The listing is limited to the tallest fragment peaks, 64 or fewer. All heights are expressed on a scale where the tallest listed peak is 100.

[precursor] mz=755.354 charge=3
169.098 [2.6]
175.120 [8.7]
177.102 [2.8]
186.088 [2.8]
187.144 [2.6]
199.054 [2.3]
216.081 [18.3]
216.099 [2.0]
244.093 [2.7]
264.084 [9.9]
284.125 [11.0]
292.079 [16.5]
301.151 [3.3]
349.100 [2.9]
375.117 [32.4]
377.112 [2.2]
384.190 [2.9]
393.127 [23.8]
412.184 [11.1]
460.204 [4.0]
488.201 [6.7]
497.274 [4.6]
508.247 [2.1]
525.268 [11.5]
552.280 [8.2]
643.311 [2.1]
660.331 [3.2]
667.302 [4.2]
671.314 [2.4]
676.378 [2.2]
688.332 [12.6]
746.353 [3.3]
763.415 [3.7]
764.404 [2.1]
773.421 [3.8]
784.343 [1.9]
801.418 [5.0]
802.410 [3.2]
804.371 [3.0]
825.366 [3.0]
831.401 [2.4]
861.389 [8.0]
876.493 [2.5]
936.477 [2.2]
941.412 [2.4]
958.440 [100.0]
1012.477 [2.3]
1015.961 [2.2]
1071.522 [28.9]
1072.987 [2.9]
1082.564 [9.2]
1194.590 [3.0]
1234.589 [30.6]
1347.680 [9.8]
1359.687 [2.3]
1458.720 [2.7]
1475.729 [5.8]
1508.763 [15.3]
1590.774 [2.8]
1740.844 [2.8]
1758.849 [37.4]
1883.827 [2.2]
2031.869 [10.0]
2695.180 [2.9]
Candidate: C[Carbamidomethyl]MTIPADQLYLPGHDYVDR, probability 0.99
Modified residues: carbamidomethylation on C1
Theoretical neutral mass: 2263.0402 Da
Measured neutral mass: 2263.040 Da
Explained peaks: 958.440 is y8; 1758.849 is y15; 375.117 is b3-H2O; 1234.589 is y10; 1071.522 is y9; 393.127 is b3; 292.079 is b2; 688.332 is int. PADQLY; 525.268 is int. PADQL; 412.184 is int. PADQ; 284.125 is int. PAD; 264.084 is a2; 1347.680 is y11; 175.120 is y1; 552.280 is y4; 861.389 is y7; 488.201 is b4-H2O; 1475.729 is y12; 667.302 is y5; 804.371 is y6; 1740.844 is y15-H2O; 1590.774 is y13; 1458.720 is y12-NH3; 244.093 is int. DQ; 169.098 is int. PA; 831.401 is y14++; 941.412 is y8-NH3; 936.477 is y16++; 216.099 is int. DQ-CO

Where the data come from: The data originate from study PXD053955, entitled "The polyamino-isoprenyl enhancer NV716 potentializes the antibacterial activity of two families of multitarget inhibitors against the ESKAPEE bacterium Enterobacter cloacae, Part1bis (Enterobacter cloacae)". The material is from Enterobacter cloacae. Conditions of this sample: strain: ATCC 23355; material: cell lysate; extract: streptavidin enrichment of click-labelled proteins. The proteins were cleaved with trypsin. MS/MS acquired on Q Exactive Plus. Fragment peaks have been charge-reduced to 1+ wherever their charge could be determined.